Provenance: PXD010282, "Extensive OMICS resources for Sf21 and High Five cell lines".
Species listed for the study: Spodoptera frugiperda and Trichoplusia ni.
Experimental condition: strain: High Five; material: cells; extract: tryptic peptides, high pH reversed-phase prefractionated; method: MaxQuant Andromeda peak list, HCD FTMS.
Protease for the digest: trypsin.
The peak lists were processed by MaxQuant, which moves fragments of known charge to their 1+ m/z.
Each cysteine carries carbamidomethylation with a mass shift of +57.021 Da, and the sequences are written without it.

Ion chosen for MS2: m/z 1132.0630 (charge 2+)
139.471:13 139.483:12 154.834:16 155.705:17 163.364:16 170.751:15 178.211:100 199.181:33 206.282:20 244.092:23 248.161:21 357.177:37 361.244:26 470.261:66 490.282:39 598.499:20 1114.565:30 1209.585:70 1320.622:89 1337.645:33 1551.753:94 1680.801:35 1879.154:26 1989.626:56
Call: IIQDLEDVQTTSDDTVELTK
Confidence: 90%
Lower-ranked matches: none found
Modified residues: none
Molecular formula: C95H159N23O40
Bond coverage: 8 of 19
Residues whose order the peaks leave open: I1-D4, D7-V8, T10-V16, T19-K20
Peak labels: y14+ (1551.753) | y12-NH3+ (1320.622) | y11+ (1209.585) | b4+ (470.261) | y4+ (490.282) | IQD internal (357.177) | y15+ (1680.801) | a2+ (199.181) | y12+ (1337.645) | y3+ (361.244) | QD internal (244.092) | y2+ (248.161)